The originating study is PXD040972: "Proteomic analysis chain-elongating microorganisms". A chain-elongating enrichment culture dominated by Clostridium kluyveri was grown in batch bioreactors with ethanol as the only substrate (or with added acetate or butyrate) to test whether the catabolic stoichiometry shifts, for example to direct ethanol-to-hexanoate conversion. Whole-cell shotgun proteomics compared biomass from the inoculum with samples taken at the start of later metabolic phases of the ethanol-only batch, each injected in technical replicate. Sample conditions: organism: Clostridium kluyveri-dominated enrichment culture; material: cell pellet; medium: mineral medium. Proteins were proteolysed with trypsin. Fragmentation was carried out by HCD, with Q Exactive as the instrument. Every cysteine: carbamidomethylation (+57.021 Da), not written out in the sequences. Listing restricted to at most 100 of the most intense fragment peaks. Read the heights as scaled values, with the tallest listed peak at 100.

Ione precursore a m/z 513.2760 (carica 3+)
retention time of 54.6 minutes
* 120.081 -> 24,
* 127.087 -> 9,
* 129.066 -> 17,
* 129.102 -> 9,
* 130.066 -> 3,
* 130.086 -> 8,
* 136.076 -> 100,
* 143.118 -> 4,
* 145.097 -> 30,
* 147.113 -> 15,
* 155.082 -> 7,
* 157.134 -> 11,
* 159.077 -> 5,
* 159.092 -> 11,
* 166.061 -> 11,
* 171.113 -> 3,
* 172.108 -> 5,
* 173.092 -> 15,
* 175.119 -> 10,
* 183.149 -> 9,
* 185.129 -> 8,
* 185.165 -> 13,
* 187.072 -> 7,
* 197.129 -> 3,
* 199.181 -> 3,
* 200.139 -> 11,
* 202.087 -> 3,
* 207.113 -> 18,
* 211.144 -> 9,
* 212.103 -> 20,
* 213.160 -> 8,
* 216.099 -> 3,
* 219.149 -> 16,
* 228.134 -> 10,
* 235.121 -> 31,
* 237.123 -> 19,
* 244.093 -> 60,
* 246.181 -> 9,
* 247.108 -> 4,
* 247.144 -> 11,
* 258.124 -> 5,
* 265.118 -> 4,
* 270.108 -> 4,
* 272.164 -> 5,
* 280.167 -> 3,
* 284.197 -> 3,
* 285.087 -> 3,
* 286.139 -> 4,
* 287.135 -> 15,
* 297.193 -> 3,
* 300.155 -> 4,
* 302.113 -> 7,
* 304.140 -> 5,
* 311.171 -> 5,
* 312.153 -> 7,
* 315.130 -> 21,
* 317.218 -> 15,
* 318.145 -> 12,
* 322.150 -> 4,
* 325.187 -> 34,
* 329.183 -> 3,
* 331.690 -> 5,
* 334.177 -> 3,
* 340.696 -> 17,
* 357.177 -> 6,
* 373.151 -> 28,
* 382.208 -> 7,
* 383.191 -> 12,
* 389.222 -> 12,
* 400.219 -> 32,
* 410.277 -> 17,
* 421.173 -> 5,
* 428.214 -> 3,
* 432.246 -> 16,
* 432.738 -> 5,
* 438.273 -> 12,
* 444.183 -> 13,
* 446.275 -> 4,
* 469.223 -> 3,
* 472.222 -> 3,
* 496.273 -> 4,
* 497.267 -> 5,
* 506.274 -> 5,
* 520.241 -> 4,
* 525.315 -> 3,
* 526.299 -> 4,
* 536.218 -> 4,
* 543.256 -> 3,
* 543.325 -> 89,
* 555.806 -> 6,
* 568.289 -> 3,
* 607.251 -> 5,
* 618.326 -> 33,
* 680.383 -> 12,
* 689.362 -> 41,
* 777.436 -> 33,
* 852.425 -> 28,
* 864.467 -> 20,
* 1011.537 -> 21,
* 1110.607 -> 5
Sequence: AGN[+0.9840]AIVFSPHPTAVR
How sure: firm, 99%
Matched intensity: 38% | Cleavages seen: 11 of 14 | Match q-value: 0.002 | Observed mass: 1536.806 Da
Fragment ions: 120.08 -> immonium F; 129.07 -> b2; 175.12 -> y1; 216.10 -> a3; 244.09 -> b3; 272.16 -> y5 2+; 284.20 -> AIV internal; 287.14 -> a4; 300.16 -> N[+0.9840]AI internal; 304.14 -> SPH-H2O internal; 315.13 -> b4; 322.15 -> SPH internal; 331.69 -> y6-H2O 2+; 334.18 -> VFS internal; 340.70 -> y6 2+; 357.18 -> GN[+0.9840]AI internal; 389.22 -> y7 2+; 400.22 -> a5; 428.21 -> b5; 432.25 -> y12 3+; 432.74 -> y8 2+; 446.28 -> y4; 469.22 -> FSPH internal; 497.27 -> y9-H2O 2+; 506.27 -> y9 2+; 525.32 -> y5-H2O; 526.30 -> y5-NH3; 543.33 -> y5; 555.81 -> y10 2+; 680.38 -> y6; 777.44 -> y7; 864.47 -> y8; 1011.54 -> y9; 1110.61 -> y10